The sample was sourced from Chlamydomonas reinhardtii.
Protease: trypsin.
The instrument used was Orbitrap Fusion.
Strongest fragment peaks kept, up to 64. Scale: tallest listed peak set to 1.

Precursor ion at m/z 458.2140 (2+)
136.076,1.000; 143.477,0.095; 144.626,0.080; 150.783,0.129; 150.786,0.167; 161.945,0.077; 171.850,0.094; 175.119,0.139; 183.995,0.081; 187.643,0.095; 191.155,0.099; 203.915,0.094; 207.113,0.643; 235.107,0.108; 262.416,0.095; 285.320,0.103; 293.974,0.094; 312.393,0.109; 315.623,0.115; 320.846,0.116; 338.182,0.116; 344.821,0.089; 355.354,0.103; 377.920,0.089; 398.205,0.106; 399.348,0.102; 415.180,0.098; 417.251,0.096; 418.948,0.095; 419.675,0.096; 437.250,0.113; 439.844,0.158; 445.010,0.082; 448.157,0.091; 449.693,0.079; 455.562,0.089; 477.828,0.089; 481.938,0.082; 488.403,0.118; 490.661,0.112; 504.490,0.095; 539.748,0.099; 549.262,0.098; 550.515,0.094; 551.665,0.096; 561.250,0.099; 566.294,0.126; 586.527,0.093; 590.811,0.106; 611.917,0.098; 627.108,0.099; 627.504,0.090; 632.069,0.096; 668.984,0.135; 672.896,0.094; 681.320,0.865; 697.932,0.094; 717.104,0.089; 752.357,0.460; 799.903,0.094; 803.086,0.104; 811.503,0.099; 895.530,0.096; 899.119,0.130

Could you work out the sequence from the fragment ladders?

The precursor's neutral mass is 914.413 Da, given m/z 458.2140 and charge 2+.

y fragments, read from the C-terminus, starting with one water and one proton (19.018):
y1 175.119: +156.101 = R
y2 338.182: +163.063 = Y
y3 437.250: +99.068 = V
y4 566.294: +129.044 = E
y5 681.320: +115.026 = D
y6 752.357: +71.037 = A
From the end of the y ladder to the whole peptide (MH+): 163.06 = Y

With a calculated mass of 914.413 Da, YADEVYR is the matched peptide.

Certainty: 99%
Fragment matches:
m/z 136.076: immonium Y
m/z 175.119: y1
m/z 207.113: a2
m/z 235.107: b2
m/z 338.182: y2
m/z 415.180: int(ADEV)
m/z 437.250: y3
m/z 549.262: y4-NH3
m/z 566.294: y4
m/z 681.320: y5
m/z 752.357: y6